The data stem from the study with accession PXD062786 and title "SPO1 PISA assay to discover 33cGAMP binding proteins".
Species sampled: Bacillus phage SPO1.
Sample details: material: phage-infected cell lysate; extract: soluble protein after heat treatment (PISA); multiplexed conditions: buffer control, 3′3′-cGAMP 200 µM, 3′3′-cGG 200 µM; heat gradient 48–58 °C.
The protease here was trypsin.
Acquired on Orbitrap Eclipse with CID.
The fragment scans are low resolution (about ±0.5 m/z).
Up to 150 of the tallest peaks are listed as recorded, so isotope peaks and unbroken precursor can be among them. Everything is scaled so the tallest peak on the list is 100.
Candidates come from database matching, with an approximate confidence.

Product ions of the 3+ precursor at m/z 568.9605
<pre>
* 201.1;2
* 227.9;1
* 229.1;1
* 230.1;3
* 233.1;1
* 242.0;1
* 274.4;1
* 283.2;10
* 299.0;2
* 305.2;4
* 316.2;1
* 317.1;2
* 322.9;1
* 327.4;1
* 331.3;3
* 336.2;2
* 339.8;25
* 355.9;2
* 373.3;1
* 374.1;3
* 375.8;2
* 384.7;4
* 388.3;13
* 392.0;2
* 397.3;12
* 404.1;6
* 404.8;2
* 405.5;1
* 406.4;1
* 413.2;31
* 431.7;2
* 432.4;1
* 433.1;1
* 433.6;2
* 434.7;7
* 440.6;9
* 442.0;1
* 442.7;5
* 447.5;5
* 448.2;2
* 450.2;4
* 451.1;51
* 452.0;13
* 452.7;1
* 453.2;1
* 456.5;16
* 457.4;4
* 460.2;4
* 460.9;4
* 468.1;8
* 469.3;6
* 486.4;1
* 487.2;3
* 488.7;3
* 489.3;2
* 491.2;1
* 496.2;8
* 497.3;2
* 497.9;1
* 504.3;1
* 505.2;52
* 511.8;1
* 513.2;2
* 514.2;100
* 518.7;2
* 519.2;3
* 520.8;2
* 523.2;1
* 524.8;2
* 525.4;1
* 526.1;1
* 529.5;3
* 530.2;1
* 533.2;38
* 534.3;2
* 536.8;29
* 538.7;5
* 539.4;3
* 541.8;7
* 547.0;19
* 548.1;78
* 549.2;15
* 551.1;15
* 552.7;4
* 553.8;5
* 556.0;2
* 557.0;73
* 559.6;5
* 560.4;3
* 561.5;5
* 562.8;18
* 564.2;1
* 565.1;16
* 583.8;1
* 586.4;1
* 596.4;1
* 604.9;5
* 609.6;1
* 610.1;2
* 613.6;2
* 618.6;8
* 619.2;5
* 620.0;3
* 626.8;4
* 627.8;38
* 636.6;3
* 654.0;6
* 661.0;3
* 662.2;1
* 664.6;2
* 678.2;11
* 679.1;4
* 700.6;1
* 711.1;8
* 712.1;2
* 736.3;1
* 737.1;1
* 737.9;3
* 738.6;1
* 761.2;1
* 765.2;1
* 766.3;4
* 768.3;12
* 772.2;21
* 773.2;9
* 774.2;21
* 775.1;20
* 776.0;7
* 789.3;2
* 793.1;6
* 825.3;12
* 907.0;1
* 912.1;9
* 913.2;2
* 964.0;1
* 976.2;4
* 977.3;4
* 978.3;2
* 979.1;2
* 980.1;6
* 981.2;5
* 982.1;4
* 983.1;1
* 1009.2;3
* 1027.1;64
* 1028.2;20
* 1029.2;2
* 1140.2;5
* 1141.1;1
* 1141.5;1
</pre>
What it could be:
1) (+304.21)-SM(+15.99)DGGGSDINK(+304.21) - almost certain, 99%
Chemical formula: C57[13C]14H119N15[15N]4O26S
Precursor error: -2.9 ppm
Explained intensity: 55%
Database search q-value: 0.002
Protein's organism: Bacillus phage
Termini: one end was not made by the enzyme
Order not shown by the fragments: S1-D3
Peak identities: 451.1 -> y1 | 565.1 -> y2 | 283.2 -> y2^2+ | 678.2 -> y3 | 339.8 -> y3^2+ | 397.3 -> y4^2+ | 440.6 -> y5^2+ | 654.0 -> b3 | 711.1 -> b4 | 768.3 -> b5 | 825.3 -> b6 | 413.2 -> b6^2+ | 912.1 -> b7 | 456.5 -> b7^2+ | 1027.1 -> b8 | 514.2 -> b8^2+ | 1140.2 -> b9 | 627.8 -> b10^2+ | 547.0 -> y2-18 | 548.1 -> y2-17 | 505.2 -> b8-18^2+ | 562.8 -> precursor-18^3+ | 452.0 -> y1 isotope | 549.2 -> y2-17 isotope | 679.1 -> y3 isotope | 712.1 -> b4 isotope | 913.2 -> b7 isotope | 1028.2 -> b8 isotope | 1141.1 -> b9 isotope